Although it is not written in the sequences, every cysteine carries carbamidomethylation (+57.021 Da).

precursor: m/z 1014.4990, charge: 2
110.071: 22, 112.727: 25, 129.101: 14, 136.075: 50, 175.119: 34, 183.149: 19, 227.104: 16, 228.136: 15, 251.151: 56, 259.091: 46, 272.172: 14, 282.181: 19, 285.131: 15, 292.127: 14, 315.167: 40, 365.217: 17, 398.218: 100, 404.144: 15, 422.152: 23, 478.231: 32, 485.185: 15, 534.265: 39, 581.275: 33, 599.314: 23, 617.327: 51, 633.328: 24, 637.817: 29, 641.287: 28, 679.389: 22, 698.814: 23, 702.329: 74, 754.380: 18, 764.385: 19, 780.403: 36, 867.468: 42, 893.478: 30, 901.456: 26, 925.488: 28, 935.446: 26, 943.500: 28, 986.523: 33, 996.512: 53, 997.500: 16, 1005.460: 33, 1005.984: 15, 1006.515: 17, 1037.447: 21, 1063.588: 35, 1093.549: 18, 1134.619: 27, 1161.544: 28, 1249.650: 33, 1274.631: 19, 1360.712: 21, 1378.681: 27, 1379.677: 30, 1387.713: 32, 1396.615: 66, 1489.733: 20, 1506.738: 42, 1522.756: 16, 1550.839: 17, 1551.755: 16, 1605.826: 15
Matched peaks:
y1: 175.12
y5: 534.27
y6: 633.33
y7: 780.40
y8: 893.48
y10: 1063.59
y11: 1134.62
y12: 1249.65
y13: 1378.68
y14: 1506.74
y15: 1605.83
b2: 259.09
b3: 422.15
y14-NH3: 1489.73
b3-H2O: 404.14
prec-NH3++: 1005.46
imm Y: 136.08
y13 M+1: 1379.68
What it could be:
#1 EEYVQEDAGIIFVGSTNR as its M+1 isotope (90%)
Theoretical neutral mass: 2025.9643 Da; Share of listed intensity explained: 30%; Cleavages seen: 12 of 17; Residues whose order the peaks leave open: G9-I10, G14-N17

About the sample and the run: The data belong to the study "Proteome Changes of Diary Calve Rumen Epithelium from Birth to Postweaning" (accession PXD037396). This sample is of Bos taurus origin. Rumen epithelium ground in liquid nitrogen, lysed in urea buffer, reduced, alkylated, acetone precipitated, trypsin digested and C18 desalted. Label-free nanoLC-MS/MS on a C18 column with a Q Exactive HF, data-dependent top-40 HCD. The sample: strain: Holstein; material: rumen epithelium. Protein cleavage by trypsin. The instrument was Q Exactive HF, and the fragmentation method was HCD.